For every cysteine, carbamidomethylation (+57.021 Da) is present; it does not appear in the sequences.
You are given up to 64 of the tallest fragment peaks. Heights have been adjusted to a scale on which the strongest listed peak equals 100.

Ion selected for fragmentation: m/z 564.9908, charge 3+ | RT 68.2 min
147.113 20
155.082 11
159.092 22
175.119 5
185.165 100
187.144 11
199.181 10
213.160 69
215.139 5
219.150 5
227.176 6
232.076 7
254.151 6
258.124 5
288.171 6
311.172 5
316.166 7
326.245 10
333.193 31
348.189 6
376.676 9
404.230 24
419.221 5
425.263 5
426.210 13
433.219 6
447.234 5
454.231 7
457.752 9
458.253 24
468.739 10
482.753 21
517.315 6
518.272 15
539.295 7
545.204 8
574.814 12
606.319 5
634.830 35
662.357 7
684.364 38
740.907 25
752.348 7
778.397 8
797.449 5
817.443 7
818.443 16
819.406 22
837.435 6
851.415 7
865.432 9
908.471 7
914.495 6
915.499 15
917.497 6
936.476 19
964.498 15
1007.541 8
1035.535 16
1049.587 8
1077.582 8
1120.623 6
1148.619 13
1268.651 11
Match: VLIVGSGGREHAIAWK [about even]; else VLIVGSGGREHALAWK [about even]
The I/L forms fit the peaks equally well.
Precursor neutral mass: 1691.951 Da
Fragment matches (top candidate):
* 147.11 = y1
* 333.19 = y2
* 404.23 = y3
* 517.32 = y4
* 606.32 = y11^2
* 1268.65 = y12
* 634.83 = y12^2
* 684.36 = y13^2
* 740.91 = y14^2
* 797.45 = y15^2
* 213.16 = b2
* 326.25 = b3
* 316.17 = y2-NH3
* 837.44 = y7-NH3
* 419.22 = y7-NH3^2
* 185.17 = a2
* 199.18 = internal-LI-CO
* 227.18 = internal-LI
* 258.12 = internal-AW
* 159.09 = immonium W

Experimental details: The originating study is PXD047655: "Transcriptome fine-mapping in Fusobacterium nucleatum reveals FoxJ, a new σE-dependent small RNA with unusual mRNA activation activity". In terms of species, the sample is from Fusobacterium nucleatum subsp. nucleatum ATCC 23726. Proteins were cut into peptides with trypsin. Instrument: Orbitrap Fusion, HCD.